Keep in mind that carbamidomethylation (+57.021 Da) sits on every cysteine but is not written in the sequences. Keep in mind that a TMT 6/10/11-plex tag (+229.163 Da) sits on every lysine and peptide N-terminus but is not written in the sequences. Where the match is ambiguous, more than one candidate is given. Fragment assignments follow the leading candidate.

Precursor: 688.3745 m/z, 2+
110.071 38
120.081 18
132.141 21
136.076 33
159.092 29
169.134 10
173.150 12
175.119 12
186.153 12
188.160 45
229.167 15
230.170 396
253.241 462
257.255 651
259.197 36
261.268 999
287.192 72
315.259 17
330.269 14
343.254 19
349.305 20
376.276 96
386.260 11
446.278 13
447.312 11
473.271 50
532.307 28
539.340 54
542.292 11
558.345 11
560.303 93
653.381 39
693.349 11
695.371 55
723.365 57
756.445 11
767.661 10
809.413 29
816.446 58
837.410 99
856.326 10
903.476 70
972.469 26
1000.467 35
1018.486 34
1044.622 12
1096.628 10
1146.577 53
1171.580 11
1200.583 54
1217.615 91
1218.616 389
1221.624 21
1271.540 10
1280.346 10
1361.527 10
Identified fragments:
  376.276 y1 +K
  539.340 y2 +Y
  653.381 y3 +N
  816.446 y4 +Y
  903.476 y5 +S
  287.192 b1 +G
  473.271 b2 +W
  560.303 b3 +S
  723.365 b4 +Y
  837.410 b5 +N
  1000.467 b6 +Y
  542.292 b3-H2O
  259.197 a1
  532.307 a3
  695.371 a4
  809.413 a5
  136.076 imm(Y)
  159.092 imm(W)
  230.170 intact tag
ID: GWSYNYK 99%
Calculated monoisotopic mass: 1374.7338 Da; Error: +0.5 ppm; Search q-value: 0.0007; Source protein: Uncharacterized protein (MGAL_10B009692, A0A8B6ECT0); Residues: 370-376; Species: Mytilus galloprovincialis

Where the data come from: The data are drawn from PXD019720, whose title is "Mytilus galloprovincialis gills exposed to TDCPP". organism=Mytilus galloprovincialis. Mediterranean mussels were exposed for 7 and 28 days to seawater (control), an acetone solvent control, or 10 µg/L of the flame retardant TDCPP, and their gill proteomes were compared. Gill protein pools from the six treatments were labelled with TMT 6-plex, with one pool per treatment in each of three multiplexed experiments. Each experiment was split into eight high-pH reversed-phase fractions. Experimental condition: run type: fraction series; material: gills; mixed conditions: control, solvent control (acetone) and TDCPP 10 µg/L at 7 and 28 days; extract: high pH reversed-phase peptide fraction; fraction: fraction 7. The digest was prepared with trypsin. Analysis was carried out on LTQ Orbitrap Elite.